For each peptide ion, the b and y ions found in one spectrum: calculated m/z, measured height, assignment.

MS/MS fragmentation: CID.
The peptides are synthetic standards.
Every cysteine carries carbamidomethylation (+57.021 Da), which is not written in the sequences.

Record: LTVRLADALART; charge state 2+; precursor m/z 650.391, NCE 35
215.1390;1 (b2)
276.1666;3 (y2)
314.2074;1 (b3)
327.7185;1 (b6++)
347.2037;1 (y3)
359.1981;1 (y7++)
385.2320;1 (b7++)
420.7505;1 (b8++)
460.2878;2 (y4)
470.3085;4 (b4)
477.2926;1 (b9++)
493.7907;1 (y9++)
531.3250;99 (y5)
543.3250;2 (y10++)
583.3926;1 (b5)
590.8617;44 (b11++)
593.8488;1 (y11++)
646.3519;1 (y6)
654.4297;1 (b6)
717.3890;7 (y7)
769.4567;100 (b7)
830.4730;10 (y8)
840.4938;6 (b8)
953.5778;7 (b9)
986.5742;1 (y9)
1024.6150;8 (b10)
1085.6426;1 (y10)
1180.7161;1 (b11)

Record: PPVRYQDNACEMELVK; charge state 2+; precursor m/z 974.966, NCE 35
294.1812;4 (b3)
359.2653;4 (y3)
450.2823;12 (b4)
485.7407;5 (b8++)
488.3079;8 (y4)
490.2330;3 (y8++)
521.2593;5 (b9++)
547.2545;6 (y9++)
601.2746;13 (b10++)
613.3456;6 (b5)
619.3484;7 (y5)
665.7959;18 (b11++)
731.3161;18 (b12++)
741.4042;23 (b6)
748.3909;8 (y6)
750.3289;4 (y12++)
795.8374;93 (b13++)
828.3795;28 (y13++)
852.3795;76 (b14++)
856.4312;100 (b7)
901.9136;40 (b15++)
908.4216;12 (y7)
926.4400;19 (y15++)
1041.5112;11 (b9)
1093.5016;67 (y9)
1201.5419;6 (b10)
1208.5286;5 (y10)
1330.5845;21 (b11)
1336.5872;1 (y11)
1461.6250;7 (b12)
1499.6505;2 (y12)
1590.6675;13 (b13)
1655.7516;1 (y13)
1703.7516;13 (b14)
1802.8201;10 (b15)

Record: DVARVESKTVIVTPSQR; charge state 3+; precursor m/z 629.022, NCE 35
175.1190;1 (y1)
215.1026;4 (b2)
244.1348;2 (y4++)
271.1583;1 (b5++)
286.1397;2 (b3)
294.6586;1 (y5++)
303.1775;2 (y2)
344.1928;1 (y6++)
379.1956;1 (b7++)
390.2096;2 (y3)
400.7349;5 (y7++)
442.2408;13 (b4)
443.2431;9 (b8++)
450.2691;2 (y8++)
487.2623;57 (y4)
493.7669;17 (b9++)
500.7929;4 (y9++)
541.3093;41 (b5)
543.3011;30 (b10++)
588.3100;79 (y5)
599.8431;18 (b11++)
608.3564;27 (y11++)
649.3774;15 (b12++)
670.3519;44 (b6)
687.3784;100 (y6)
699.9012;7 (b13++)
722.4119;4 (y13++)
748.4276;42 (b14++)
757.3839;21 (b7)
791.9436;3 (b15++)
800.4625;72 (y7)
835.9810;5 (y15++)
885.4789;48 (b8)
885.5153;48 (y16++)
899.5309;20 (y8)
986.5266;5 (b9)
1000.5786;8 (y9)
1085.5950;3 (b10)
1128.6736;1 (y10)
1198.6790;1 (b11)
1215.7056;1 (y11)
1297.7474;1 (b12)

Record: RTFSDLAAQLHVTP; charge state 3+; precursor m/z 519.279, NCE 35
203.1159;1 (b3++)
217.1183;1 (y2)
227.1264;1 (y4++)
258.1561;1 (b2)
316.1867;1 (y3)
347.6978;1 (y6++)
360.6874;1 (b6++)
383.2163;1 (y7++)
396.2060;2 (b7++)
405.2245;1 (b3)
431.7245;4 (b8++)
453.2456;2 (y4)
475.2769;1 (y9++)
492.2565;1 (b4)
495.7538;1 (b9++)
532.7904;1 (y10++)
552.2958;1 (b10++)
566.3297;1 (y5)
576.3064;1 (y11++)
607.2834;1 (b5)
620.8253;2 (b11++)
649.8406;1 (y12++)
670.3595;6 (b12++)
694.3882;1 (y6)
700.3644;1 (y13++)
720.3675;3 (b6)
720.8834;100 (b13++)
765.4254;1 (y7)
791.4046;1 (b7)
836.4625;1 (y8)
862.4418;1 (b8)
949.5466;1 (y9)
990.5003;1 (b9)
1151.6055;1 (y11)

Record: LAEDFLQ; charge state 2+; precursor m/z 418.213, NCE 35
147.0764;38 (y1)
185.1284;6 (b2)
260.1605;35 (y2)
314.1711;6 (b3)
407.2289;20 (y3)
429.1980;8 (b4)
522.2559;6 (y4)
576.2664;34 (b5)
651.2985;17 (y5)
689.3505;100 (b6)
722.3356;22 (y6)

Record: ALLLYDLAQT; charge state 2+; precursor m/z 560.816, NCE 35
185.1284;7 (b2)
248.1241;8 (y2)
298.2125;20 (b3)
319.1612;10 (y3)
411.2966;38 (b4)
432.2453;22 (y4)
547.2722;100 (y5)
574.3599;73 (b5)
689.3868;29 (b6)
710.3356;32 (y6)
802.4709;30 (b7)
823.4196;13 (y7)
873.5081;20 (b8)
936.5037;5 (y8)
1001.5666;35 (b9)

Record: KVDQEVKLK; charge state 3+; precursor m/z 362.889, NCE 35
147.1128;7 (y1)
172.1024;1 (b3++)
194.6496;1 (y3++)
228.1707;4 (b2)
244.1838;55 (y4++)
260.1969;11 (y2)
300.6530;2 (b5++)
343.1976;15 (b3)
350.1872;1 (b6++)
372.7343;22 (y6++)
388.2918;22 (y3)
414.2347;2 (b7++)
430.2478;32 (y7++)
470.7767;16 (b8++)
471.2562;24 (b4)
479.7820;100 (y8++)
487.3603;15 (y4)
600.2988;11 (b5)
616.4028;4 (y5)
699.3672;2 (b6)
744.4614;1 (y6)
827.4622;1 (b7)
859.4883;1 (y7)

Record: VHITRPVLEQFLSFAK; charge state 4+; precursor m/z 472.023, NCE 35
147.1128;1 (y1)
183.1128;1 (y3++)
203.1273;1 (b5+++)
218.1499;1 (y2)
226.6288;3 (y4++)
237.1346;1 (b2)
268.5011;1 (b7+++)
283.1708;8 (y5++)
304.1874;1 (b5++)
306.1957;1 (b8+++)
349.2100;2 (b9+++)
350.2187;1 (b3)
352.7137;1 (b6++)
356.7050;9 (y6++)
365.2183;6 (y3)
391.8961;22 (b10+++)
402.2480;3 (b7++)
420.7343;3 (y7++)
440.9189;13 (b11+++)
451.2664;1 (b4)
452.2504;62 (y4)
458.7900;13 (b8++)
478.6136;6 (b12+++)
478.9417;6 (y12+++)
485.2556;1 (y8++)
507.6243;9 (b13+++)
512.6242;1 (y13+++)
523.3113;22 (b9++)
541.7977;1 (y9++)
550.3189;2 (y14+++)
565.3344;36 (y5)
580.3262;2 (b15+++)
587.3406;67 (b10++)
591.3319;1 (y10++)
607.3674;1 (b5)
639.8583;1 (y11++)
660.8748;100 (b11++)
704.4202;1 (b6)
712.4028;12 (y6)
717.4168;6 (b12++)
717.9088;6 (y12++)
768.4327;1 (y13++)
803.4886;1 (b7)
840.4614;1 (y7)
916.5727;1 (b8)
969.5040;1 (y8)
1045.6152;1 (b9)
1173.6738;1 (b10)

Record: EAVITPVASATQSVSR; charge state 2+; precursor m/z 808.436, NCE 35
262.1510;3 (y2)
300.1554;14 (b3)
361.2194;1 (y3)
413.2395;4 (b4)
418.2170;1 (y8++)
448.2514;6 (y4)
503.2698;1 (y10++)
514.2871;15 (b5)
551.7962;7 (y11++)
576.3100;3 (y5)
602.3200;10 (y12++)
611.3399;1 (b6)
658.8621;6 (y13++)
677.3577;10 (y6)
708.3963;7 (y14++)
710.4083;4 (b7)
748.3948;7 (y7)
781.4454;10 (b8)
835.4268;15 (y8)
868.4775;3 (b9)
906.4639;12 (y9)
939.5146;3 (b10)
1005.5323;2 (y10)
1040.5623;2 (b11)
1102.5851;100 (y11)
1168.6208;3 (b12)
1203.6328;28 (y12)
1255.6528;1 (b13)
1316.7168;7 (y13)
1354.7213;4 (b14)
1415.7853;1 (y14)
1441.7533;1 (b15)
1486.8224;1 (y15)

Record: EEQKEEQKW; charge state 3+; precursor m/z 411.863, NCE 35
167.0997;1 (y2++)
205.0972;5 (y1)
231.1290;3 (y3++)
258.1266;3 (b4++)
259.0925;2 (b2)
295.6503;4 (y4++)
322.6479;1 (b5++)
333.1921;5 (y2)
360.1716;11 (y5++)
387.1510;3 (b3)
387.1692;3 (b6++)
424.2191;100 (y6++)
451.1985;1 (b7++)
461.2507;26 (y3)
488.2484;26 (y7++)
552.7697;4 (y8++)
590.2933;7 (y4)
644.2886;1 (b5)
719.3359;1 (y5)
773.3312;1 (b6)

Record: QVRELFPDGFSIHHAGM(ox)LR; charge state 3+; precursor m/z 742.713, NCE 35
218.1228;1 (y3++)
228.1343;1 (b2)
257.1426;1 (b4++)
282.1521;5 (y5++)
288.2030;3 (y2)
350.6816;4 (y6++)
384.2354;2 (b3)
387.2189;13 (b6++)
419.2111;11 (y7++)
435.2384;2 (y3)
475.7531;6 (y8++)
492.2599;19 (y4)
493.2587;6 (b8++)
513.2780;5 (b4)
519.2691;9 (y9++)
521.7695;6 (b9++)
563.2970;24 (y5)
592.8033;4 (y10++)
595.3036;7 (b10++)
621.3140;100 (y11++)
626.3621;6 (b5)
678.8275;8 (y12++)
695.3617;8 (b12++)
700.3559;46 (y6)
727.3539;20 (y13++)
763.8912;19 (b13++)
773.4304;27 (b6)
800.8881;4 (y14++)
837.4148;22 (y7)
857.4301;2 (y15++)
867.9391;8 (b15++)
870.4832;3 (b7)
921.9514;4 (y16++)
950.4989;5 (y8)
969.9676;6 (b17++)
985.5101;50 (b8)
1026.5096;8 (b18++)
1037.5309;5 (y9)
1042.5316;4 (b9)
1049.5361;4 (y18++)
1184.5994;2 (y10)
1189.6000;4 (b10)
1241.6207;4 (y11)
1276.6321;4 (b11)
1356.6477;2 (y12)
1389.7162;13 (b12)
1453.7004;1 (y13)
1526.7750;3 (b13)

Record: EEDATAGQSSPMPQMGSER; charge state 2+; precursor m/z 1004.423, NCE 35
304.1616;2 (y2)
374.1194;3 (b3)
391.1936;2 (y3)
445.1565;1 (b4)
448.2150;13 (y4)
546.2042;7 (b5)
579.2555;15 (y5)
617.2413;6 (b6)
674.2628;5 (b7)
707.3141;2 (y6)
782.3481;12 (y15++)
802.3214;8 (b8)
804.3669;100 (y7)
817.8667;9 (y16++)
875.3802;13 (y17++)
889.3534;20 (b9)
935.4073;7 (y8)
939.9015;7 (y18++)
976.3854;28 (b10)
1032.4601;80 (y9)
1073.4382;1 (b11)
1119.4922;42 (y10)
1204.4786;26 (b12)
1206.5242;39 (y11)
1301.5314;2 (b13)
1334.5828;8 (y12)
1391.6042;36 (y13)
1429.5900;9 (b14)
1462.6414;14 (y14)
1560.6305;4 (b15)
1563.6890;5 (y15)
1617.6520;2 (b16)
1704.6840;3 (b17)
1833.7266;4 (b18)
1878.7957;1 (y18)